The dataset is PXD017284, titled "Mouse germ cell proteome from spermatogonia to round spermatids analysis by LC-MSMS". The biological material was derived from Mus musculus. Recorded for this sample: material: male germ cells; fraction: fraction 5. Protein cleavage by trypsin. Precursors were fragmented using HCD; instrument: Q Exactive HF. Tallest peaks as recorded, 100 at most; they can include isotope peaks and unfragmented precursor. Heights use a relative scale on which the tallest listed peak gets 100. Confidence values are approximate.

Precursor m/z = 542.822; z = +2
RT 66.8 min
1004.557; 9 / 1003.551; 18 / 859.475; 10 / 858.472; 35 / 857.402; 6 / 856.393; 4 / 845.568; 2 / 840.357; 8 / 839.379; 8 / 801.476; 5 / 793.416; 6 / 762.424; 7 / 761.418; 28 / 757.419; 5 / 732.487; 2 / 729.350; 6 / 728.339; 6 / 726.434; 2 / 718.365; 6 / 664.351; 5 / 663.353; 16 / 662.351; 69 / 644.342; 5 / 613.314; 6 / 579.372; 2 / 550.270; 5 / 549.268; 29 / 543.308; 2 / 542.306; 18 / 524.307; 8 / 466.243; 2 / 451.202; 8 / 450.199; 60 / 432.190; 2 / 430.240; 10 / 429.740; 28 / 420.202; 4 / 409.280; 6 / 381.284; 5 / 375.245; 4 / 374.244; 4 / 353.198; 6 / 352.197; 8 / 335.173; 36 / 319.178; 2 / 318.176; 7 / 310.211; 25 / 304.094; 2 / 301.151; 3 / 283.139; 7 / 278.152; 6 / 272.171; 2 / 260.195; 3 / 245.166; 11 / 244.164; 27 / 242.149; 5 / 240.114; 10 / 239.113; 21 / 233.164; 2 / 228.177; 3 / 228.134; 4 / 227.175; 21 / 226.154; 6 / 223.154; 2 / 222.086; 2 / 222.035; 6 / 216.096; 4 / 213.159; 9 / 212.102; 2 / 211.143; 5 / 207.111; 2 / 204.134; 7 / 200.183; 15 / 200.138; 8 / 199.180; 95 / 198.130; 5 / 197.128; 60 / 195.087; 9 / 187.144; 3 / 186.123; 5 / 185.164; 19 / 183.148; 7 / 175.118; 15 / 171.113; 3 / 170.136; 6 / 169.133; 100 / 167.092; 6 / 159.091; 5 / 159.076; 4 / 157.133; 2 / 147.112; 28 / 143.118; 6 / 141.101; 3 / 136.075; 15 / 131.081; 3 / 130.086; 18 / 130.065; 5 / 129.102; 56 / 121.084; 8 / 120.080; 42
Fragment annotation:
  147.11 y1+
  278.15 y2+
  335.17 y3+
  450.20 y4+
  549.27 y5+
  662.35 y6+
  761.42 y7+
  858.47 y8+
  429.74 y8++
  227.18 b2+
  129.10 y1-H2O+
  130.09 y1-NH3+
  432.19 y4-H2O+
  199.18 a2+
  304.09 N[+0.9840]GM internal
  310.21 IPV internal
  409.28 PVLV internal
  524.31 PVLVN[+0.9840] internal
  200.18 a2+ M+1
  228.18 b2+ M+1
  430.24 y8++ M+1
  451.20 y4+ M+1
  550.27 y5+ M+1
  663.35 y6+ M+1
  664.35 y6+ M+2
  762.42 y7+ M+1
  859.48 y8+ M+1
Top hit: LIPVLVN[+0.9840]GMK, near certain, 99%
Intensity explained: 49%
Backbone bonds with an ion: 8 of 9
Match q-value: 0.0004
Neutral mass: 1083.629 Da